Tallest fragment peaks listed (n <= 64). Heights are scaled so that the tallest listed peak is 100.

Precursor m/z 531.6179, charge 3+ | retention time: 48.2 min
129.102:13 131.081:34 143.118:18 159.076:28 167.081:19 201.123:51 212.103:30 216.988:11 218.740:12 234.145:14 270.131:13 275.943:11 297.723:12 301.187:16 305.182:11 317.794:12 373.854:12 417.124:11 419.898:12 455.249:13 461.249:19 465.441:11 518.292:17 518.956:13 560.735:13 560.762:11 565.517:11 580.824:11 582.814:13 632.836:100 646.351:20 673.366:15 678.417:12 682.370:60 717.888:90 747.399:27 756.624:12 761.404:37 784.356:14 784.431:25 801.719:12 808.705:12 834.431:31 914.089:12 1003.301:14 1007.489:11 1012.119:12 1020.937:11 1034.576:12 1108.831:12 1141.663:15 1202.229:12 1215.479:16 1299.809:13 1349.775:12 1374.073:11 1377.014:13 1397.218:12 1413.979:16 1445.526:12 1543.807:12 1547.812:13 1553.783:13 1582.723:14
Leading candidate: ASAVTELHHQLTASK
Assignment confidence: firm
Mods: none
Elemental formula: C68H113N21O23
Calculated monoisotopic mass: 1591.8318 Da
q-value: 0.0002
From protein: Fe-assimilating protein 1 (h43, Q9LD42)
Position in protein: 301-315
Taxon: Chlamydomonas reinhardtii
Measured neutral mass: 1591.832 Da
Ions assigned:
632.836: y11++
717.888: y13++
682.370: y12++
761.404: y14++
131.081: a2+
212.103: b3-H2O+
159.076: b2+
784.431: y7+
461.249: y8++
673.366: y12-H2O++
234.145: y2+
129.102: y1-H2O+
455.249: y12+++
1034.576: y9+
305.182: y3+

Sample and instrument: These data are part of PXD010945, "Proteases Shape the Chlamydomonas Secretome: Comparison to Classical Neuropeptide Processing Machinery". The sample was prepared from Chlamydomonas reinhardtii. The digestion used trypsin. Acquisition instrument: Orbitrap Fusion.